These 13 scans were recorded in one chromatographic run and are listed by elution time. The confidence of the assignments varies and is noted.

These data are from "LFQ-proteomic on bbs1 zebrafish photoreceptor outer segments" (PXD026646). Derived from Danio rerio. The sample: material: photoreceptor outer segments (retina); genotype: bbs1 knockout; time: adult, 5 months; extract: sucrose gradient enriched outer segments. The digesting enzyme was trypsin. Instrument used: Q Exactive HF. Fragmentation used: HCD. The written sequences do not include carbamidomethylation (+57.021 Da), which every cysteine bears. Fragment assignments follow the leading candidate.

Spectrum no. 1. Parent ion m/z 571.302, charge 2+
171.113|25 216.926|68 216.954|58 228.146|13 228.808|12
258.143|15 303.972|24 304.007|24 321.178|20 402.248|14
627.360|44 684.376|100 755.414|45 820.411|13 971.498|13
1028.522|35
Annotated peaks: 171.113 (b2); 258.143 (b3); 402.248 (y3); 627.360 (y5); 684.376 (y6); 755.414 (y7); 971.498 (y9); 1028.522 (y10)
Sequence: IGSEAGPQQVR (prob. 99%)
Backbone bonds with an ion: 7 of 10; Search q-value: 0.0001

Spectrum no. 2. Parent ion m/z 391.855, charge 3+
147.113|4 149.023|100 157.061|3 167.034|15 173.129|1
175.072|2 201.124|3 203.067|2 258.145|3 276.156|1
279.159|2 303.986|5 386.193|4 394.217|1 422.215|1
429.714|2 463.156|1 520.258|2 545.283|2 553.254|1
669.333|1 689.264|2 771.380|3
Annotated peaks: 147.113 (y1); 175.072 (a2); 203.067 (b2); 386.193 (y6++); 429.714 (y7++); 545.283 (y4); 771.380 (y6)
Sequence: SDLSPEFHNK (prob. 90%)
Backbone bonds with an ion: 5 of 9; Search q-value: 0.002

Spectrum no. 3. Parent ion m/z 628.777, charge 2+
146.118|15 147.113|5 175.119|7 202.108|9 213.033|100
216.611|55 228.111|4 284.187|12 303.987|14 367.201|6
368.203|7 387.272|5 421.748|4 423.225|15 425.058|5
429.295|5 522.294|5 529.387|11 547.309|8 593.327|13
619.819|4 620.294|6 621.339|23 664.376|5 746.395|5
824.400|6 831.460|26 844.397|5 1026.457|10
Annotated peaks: 147.113 (y1); 423.225 (y3); 522.294 (y4); 593.327 (y5); 824.400 (y7); 1026.457 (y9)
Sequence: ETSDCAAVFEK (prob. 90%)
Backbone bonds with an ion: 6 of 10; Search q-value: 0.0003

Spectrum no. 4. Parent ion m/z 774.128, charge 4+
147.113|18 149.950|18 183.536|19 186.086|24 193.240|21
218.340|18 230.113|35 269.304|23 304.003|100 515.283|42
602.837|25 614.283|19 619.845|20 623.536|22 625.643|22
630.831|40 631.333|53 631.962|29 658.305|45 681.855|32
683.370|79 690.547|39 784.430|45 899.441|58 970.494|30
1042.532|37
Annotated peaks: 147.113 (y1); 515.283 (y5); 658.305 (b6); 683.370 (y7); 784.430 (y8); 899.441 (y9); 970.494 (y10)
Sequence: TESKPDPPPTSASTEAAATAAAAADTPAPAAEK (prob. 60%)

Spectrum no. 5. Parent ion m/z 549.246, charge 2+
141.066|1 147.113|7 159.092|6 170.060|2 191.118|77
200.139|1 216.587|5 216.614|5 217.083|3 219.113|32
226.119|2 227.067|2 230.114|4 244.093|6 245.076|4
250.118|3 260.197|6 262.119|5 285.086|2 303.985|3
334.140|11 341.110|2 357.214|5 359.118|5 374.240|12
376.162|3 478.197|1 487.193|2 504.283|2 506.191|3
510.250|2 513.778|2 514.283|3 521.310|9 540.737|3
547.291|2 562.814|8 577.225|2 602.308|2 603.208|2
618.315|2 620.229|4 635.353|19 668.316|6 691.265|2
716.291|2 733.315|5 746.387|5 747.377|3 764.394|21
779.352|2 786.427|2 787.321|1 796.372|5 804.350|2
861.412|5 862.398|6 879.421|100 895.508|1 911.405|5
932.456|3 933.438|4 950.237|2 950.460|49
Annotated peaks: 159.092 (W immonium); 487.193 (b4); 510.250 (y4); 540.737 (prec-NH3++); 668.316 (y6); 779.352 (y7-NH3); 796.372 (y7); 911.405 (y8)
Sequence: WDQGTFMGR (prob. 90%)
Backbone bonds with an ion: 5 of 8; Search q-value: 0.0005
Probable co-eluting peptide: FADENFNLK (2+), giving 147.113 (y1); 219.113 (b2); 260.197 (y2); 334.140 (b3); 374.240 (y3); 521.310 (y4); 577.225 (b5); 635.353 (y5); 764.394 (y6); 879.421 (y7); 950.460 (y8)

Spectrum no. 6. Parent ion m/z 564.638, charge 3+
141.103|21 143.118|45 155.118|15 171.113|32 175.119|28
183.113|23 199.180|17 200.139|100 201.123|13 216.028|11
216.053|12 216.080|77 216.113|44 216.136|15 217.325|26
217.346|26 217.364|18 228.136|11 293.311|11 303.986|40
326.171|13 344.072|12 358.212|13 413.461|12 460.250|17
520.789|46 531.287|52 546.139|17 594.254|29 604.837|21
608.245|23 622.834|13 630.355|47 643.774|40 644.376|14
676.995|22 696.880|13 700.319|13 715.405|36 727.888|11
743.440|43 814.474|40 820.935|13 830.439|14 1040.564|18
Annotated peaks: 143.118 (a2); 171.113 (b2); 175.119 (y1); 200.139 (y3-NH3++); 326.171 (int PLD); 358.212 (y6++); 520.789 (y9++); 604.837 (y11++); 696.880 (y13++); 715.405 (y6); 830.439 (y7)
Sequence: GIEPSPAPLDPSDIKR (prob. 90%)
Backbone bonds with an ion: 7 of 15; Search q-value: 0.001

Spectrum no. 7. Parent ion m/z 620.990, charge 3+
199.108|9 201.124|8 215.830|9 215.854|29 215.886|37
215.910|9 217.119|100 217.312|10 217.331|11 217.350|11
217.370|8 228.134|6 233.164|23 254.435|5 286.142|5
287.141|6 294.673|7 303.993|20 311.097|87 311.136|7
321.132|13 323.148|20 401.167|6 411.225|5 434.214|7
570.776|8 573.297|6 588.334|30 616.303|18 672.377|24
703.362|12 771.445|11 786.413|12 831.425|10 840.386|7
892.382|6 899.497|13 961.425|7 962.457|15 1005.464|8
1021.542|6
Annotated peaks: 294.673 (y6++); 573.297 (b5); 588.334 (y6); 672.377 (b6); 703.362 (y7); 771.445 (b7); 831.425 (y8); 899.497 (b8); 962.457 (y9)
Sequence: KLEAMVVQMQDPSTGVK (prob. 90%)
Backbone bonds with an ion: 7 of 16; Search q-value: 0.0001

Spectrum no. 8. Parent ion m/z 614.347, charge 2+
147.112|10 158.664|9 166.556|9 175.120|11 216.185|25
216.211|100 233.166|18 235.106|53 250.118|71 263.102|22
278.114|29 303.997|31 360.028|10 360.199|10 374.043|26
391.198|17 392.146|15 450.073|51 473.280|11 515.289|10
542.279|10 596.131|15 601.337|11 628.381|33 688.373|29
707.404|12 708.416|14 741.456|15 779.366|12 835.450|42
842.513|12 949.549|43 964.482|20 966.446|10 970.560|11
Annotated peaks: 175.120 (y1); 515.289 (y5); 628.381 (y6); 741.456 (y7); 842.513 (y8); 970.560 (y9)
Sequence: AWQTLITAPAR (prob. 90%)
Backbone bonds with an ion: 6 of 10; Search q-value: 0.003

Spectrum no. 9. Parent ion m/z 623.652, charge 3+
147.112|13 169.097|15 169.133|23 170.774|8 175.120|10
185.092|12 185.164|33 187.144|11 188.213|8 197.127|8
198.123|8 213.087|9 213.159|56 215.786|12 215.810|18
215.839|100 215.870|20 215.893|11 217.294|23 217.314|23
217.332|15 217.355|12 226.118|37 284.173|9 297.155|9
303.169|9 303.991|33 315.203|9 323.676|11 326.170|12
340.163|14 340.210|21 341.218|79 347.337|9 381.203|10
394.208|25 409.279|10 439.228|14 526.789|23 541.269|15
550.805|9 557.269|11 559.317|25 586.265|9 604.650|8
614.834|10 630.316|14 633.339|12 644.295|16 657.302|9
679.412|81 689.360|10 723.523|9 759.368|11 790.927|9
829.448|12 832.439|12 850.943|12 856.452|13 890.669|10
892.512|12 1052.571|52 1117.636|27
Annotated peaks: 147.112 (y1); 213.087 (b2-H2O); 284.173 (y2); 326.170 (b3-H2O); 526.789 (y10++); 557.269 (y5); 586.265 (b5-H2O); 633.339 (y12++); 644.295 (y6); 689.360 (y13-NH3++); 856.452 (y8); 1052.571 (y10)
Sequence: ETLMENVPVVLSTGDHK (prob. 90%)
Backbone bonds with an ion: 7 of 16; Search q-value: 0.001

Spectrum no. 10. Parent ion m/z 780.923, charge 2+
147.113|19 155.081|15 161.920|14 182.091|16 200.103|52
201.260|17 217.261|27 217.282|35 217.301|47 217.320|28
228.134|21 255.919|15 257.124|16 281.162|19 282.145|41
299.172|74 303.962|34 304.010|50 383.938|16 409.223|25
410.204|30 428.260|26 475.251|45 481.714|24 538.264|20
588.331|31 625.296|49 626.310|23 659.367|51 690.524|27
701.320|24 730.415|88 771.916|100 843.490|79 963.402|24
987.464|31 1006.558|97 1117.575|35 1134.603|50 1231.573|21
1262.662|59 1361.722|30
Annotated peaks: 147.113 (y1); 182.091 (b2-H2O); 200.103 (b2); 228.134 (int VQ); 257.124 (int QQ); 281.162 (b3-H2O); 282.145 (b3-NH3); 299.172 (b3); 409.223 (b4-H2O); 410.204 (b4-NH3); 475.251 (y4); 538.264 (b5-NH3); 588.331 (y5); 659.367 (y6); 701.320 (b6-NH3); 730.415 (y7); 771.916 (prec-H2O++); 843.490 (y8); 1006.558 (y9); 1117.575 (y10-NH3); 1134.603 (y10); 1262.662 (y11); 1361.722 (y12)
Sequence: QAVQQYLAAIEQAK (prob. 99%)
Backbone bonds with an ion: 10 of 13; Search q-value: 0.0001

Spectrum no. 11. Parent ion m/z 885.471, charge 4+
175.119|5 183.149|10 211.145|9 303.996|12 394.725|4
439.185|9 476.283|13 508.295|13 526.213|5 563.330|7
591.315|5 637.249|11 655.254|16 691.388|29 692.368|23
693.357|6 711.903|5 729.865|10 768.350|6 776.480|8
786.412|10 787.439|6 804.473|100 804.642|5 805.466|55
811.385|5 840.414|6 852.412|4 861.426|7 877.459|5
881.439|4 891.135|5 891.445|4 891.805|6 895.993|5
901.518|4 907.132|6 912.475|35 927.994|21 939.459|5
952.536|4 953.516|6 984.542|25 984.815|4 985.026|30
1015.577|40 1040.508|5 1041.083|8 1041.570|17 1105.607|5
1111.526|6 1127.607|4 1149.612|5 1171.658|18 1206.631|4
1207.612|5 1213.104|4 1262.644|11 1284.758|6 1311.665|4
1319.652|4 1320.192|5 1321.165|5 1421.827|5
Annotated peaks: 175.119 (y1); 183.149 (int IP-CO); 211.145 (int IP); 439.185 (int PPED); 476.283 (y4); 508.295 (y9++); 526.213 (int PPEDS); 563.330 (b5); 591.315 (y5); 655.254 (int PPEDSE); 691.388 (b6); 692.368 (y6); 729.865 (b13++); 776.480 (a7); 786.412 (b14++); 787.439 (b7-NH3); 804.473 (b7); 877.459 (y16++); 895.993 (y17-CH4SO++); 901.518 (b8); 912.475 (y25+++); 927.994 (y17++); 952.536 (y18-CH4SO++); 984.542 (y18++); 1015.577 (y9); 1041.083 (y19++); 1105.607 (y20++); 1127.607 (b10); 1171.658 (y11); 1206.631 (y22++); 1213.104 (b22++); 1262.644 (b23++); 1284.758 (y12); 1311.665 (b12-H2O); 1319.652 (y24++); 1421.827 (y13)
Sequence: LIQHAQIPPEDSEIITNM(ox)AHLGVPIITDSTLR (prob. 99%)
Backbone bonds with an ion: 19 of 31; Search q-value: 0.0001

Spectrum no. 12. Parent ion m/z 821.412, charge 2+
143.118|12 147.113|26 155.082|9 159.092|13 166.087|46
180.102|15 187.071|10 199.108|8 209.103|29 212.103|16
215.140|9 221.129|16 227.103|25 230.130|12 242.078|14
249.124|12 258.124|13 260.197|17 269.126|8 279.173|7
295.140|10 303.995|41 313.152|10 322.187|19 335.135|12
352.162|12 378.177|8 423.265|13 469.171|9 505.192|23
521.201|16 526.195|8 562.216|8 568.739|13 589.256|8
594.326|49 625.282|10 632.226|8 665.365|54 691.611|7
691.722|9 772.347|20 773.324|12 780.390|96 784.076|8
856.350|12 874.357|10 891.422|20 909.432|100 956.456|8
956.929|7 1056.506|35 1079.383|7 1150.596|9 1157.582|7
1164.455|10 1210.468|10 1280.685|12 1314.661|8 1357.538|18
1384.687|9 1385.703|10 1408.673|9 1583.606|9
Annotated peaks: 147.113 (y1); 159.092 (W immonium); 230.130 (a2); 258.124 (b2); 1384.687 (y12)
Sequence: WAAEDIDYAIYLAK (prob. 60%)

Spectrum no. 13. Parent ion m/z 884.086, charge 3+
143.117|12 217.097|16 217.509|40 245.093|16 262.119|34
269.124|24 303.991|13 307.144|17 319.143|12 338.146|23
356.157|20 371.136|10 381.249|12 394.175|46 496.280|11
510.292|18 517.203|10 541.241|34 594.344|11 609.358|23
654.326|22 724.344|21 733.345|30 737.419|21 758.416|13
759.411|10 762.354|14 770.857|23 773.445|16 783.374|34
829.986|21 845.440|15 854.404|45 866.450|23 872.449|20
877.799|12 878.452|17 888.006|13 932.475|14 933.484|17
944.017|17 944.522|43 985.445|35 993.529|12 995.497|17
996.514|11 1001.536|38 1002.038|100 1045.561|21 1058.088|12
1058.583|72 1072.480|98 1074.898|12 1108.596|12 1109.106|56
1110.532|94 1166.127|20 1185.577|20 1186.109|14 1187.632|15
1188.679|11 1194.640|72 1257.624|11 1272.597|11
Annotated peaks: 262.119 (y4-H2O++); 269.124 (int PGN); 307.144 (y2); 356.157 (int PGNS); 381.249 (b4); 394.175 (y3); 510.292 (b5); 541.241 (y4); 609.358 (b6); 654.326 (y5); 737.419 (b7); 762.354 (y14-NH3++); 770.857 (y14++); 783.374 (y6); 854.404 (y7); 866.450 (b8); 985.445 (y8); 995.497 (b9); 1072.480 (y9); 1110.532 (b10); 1185.577 (y10); 1272.597 (y11)
Sequence: LPAVEVQEEDPGNSLSMAELFSCK (prob. 99%)
Backbone bonds with an ion: 17 of 23; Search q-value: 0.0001